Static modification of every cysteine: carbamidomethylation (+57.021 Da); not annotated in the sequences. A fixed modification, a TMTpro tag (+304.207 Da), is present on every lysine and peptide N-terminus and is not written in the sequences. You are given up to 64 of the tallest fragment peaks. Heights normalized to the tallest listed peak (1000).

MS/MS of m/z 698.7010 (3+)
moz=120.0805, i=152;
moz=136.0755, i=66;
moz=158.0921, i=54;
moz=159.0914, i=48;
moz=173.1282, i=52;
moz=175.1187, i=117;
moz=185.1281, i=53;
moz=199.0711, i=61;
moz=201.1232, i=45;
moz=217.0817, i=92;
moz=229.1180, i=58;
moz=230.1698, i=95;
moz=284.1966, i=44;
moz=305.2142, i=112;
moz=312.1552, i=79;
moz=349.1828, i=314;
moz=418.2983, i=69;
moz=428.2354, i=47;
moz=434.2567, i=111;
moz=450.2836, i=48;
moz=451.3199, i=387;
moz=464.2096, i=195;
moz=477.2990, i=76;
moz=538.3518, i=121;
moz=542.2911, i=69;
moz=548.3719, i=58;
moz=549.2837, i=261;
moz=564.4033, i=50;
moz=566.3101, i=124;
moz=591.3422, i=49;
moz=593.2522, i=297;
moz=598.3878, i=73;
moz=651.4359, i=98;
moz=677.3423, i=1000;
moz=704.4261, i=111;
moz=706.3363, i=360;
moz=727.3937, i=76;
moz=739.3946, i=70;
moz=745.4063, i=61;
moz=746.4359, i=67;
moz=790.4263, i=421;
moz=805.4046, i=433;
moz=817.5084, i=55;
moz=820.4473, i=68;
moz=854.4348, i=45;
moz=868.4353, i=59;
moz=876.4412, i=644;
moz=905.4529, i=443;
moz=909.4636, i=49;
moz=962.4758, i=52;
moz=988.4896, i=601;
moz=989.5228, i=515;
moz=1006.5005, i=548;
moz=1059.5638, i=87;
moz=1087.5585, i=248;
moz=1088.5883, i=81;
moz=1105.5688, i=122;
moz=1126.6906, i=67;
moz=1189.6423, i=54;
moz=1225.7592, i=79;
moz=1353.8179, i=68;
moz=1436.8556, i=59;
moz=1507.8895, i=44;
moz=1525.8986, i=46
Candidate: EDQLDTVLAVLEDSSR, 99%
Chemical formula: C82[13C]7H149N21[15N]2O34
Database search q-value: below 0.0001
Source protein: Integrator complex subunit 4 (Ints4, Q8CIM8)
Location: 447-462
Protein's organism: Mus musculus
Observed mass: 2093.081 Da
Assignments:
moz=120.0805, i=152, assignment=?;
moz=136.0755, i=66, assignment=?;
moz=158.0921, i=54, assignment=y1-NH3;
moz=159.0914, i=48, assignment=?;
moz=173.1282, i=52, assignment=int TV-CO;
moz=175.1187, i=117, assignment=y1;
moz=185.1281, i=53, assignment=int LA;
moz=199.0711, i=61, assignment=int DT-H2O;
moz=201.1232, i=45, assignment=int TV;
moz=217.0817, i=92, assignment=int DT;
moz=229.1180, i=58, assignment=int LD;
moz=230.1698, i=95, assignment=?;
moz=284.1966, i=44, assignment=int VLA;
moz=305.2142, i=112, assignment=whole tag;
moz=312.1552, i=79, assignment=?;
moz=349.1828, i=314, assignment=y3;
moz=418.2983, i=69, assignment=?;
moz=428.2354, i=47, assignment=?;
moz=434.2567, i=111, assignment=b1;
moz=450.2836, i=48, assignment=?;
moz=451.3199, i=387, assignment=?;
moz=464.2096, i=195, assignment=y4;
moz=477.2990, i=76, assignment=?;
moz=538.3518, i=121, assignment=?;
moz=542.2911, i=69, assignment=?;
moz=548.3719, i=58, assignment=?;
moz=549.2837, i=261, assignment=b2;
moz=564.4033, i=50, assignment=?;
moz=566.3101, i=124, assignment=?;
moz=591.3422, i=49, assignment=?;
moz=593.2522, i=297, assignment=y5;
moz=598.3878, i=73, assignment=?;
moz=651.4359, i=98, assignment=?;
moz=677.3423, i=1000, assignment=b3;
moz=704.4261, i=111, assignment=?;
moz=706.3363, i=360, assignment=y6;
moz=727.3937, i=76, assignment=?;
moz=739.3946, i=70, assignment=?;
moz=745.4063, i=61, assignment=?;
moz=746.4359, i=67, assignment=?;
moz=790.4263, i=421, assignment=b4;
moz=805.4046, i=433, assignment=y7;
moz=817.5084, i=55, assignment=?;
moz=820.4473, i=68, assignment=?;
moz=854.4348, i=45, assignment=?;
moz=868.4353, i=59, assignment=?;
moz=876.4412, i=644, assignment=y8;
moz=905.4529, i=443, assignment=b5;
moz=909.4636, i=49, assignment=?;
moz=962.4758, i=52, assignment=?;
moz=988.4896, i=601, assignment=b6-H2O;
moz=989.5228, i=515, assignment=y9;
moz=1006.5005, i=548, assignment=b6;
moz=1059.5638, i=87, assignment=?;
moz=1087.5585, i=248, assignment=b7-H2O;
moz=1088.5883, i=81, assignment=y10;
moz=1105.5688, i=122, assignment=b7;
moz=1126.6906, i=67, assignment=?;
moz=1189.6423, i=54, assignment=y11;
moz=1225.7592, i=79, assignment=?;
moz=1353.8179, i=68, assignment=?;
moz=1436.8556, i=59, assignment=?;
moz=1507.8895, i=44, assignment=?;
moz=1525.8986, i=46, assignment=?

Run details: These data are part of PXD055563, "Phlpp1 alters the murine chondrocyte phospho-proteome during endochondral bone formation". Derived from Mus musculus. Sample details: material: chondrocytes; extract: total protein (unenriched); fraction: 06. The digest was prepared with trypsin. Instrument for these spectra: Orbitrap Fusion Lumos.